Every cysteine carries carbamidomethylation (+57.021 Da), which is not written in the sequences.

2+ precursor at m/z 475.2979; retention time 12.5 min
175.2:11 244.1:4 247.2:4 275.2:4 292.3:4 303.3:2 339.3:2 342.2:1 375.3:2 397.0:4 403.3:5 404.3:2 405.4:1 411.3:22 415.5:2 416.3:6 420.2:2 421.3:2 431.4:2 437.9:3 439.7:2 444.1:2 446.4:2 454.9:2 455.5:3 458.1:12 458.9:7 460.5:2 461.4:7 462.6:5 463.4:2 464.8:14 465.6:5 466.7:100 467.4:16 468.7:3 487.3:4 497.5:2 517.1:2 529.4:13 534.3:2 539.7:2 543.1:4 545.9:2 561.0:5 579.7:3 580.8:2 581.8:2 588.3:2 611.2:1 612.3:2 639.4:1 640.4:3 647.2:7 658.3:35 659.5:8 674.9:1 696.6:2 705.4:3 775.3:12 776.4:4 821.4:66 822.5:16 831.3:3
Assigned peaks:
175.2 → y1
275.2 → b2-NH3
292.3 → b2
411.3 → y6²⁺
416.3 → y3
421.3 → b3
529.4 → y4
640.4 → y5-H2O
658.3 → y5
775.3 → b6
776.4 → b6 iso1
821.4 → y6
822.5 → y6 iso1
Shortlist:
1. KYEIIKR (almost certain)
Mods: none
Molecular formula: C44H76N12O11
Matched intensity: 42%
Bonds covered: 5 of 6
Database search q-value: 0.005
Protein: NudC domain-containing protein 1 (NUDCD1, Q96RS6)
Position in protein: 217-223
Neutral mass: 948.581 Da

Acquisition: This one is from Homo sapiens. The sample: material: cultured cells; health: colorectal cancer; mixed cell lines: SW480 (non-metastatic) and SW620 (metastatic). For digestion, trypsin was used. Measured on LTQ Orbitrap Velos. The fragment scans are low resolution (about ±0.5 m/z).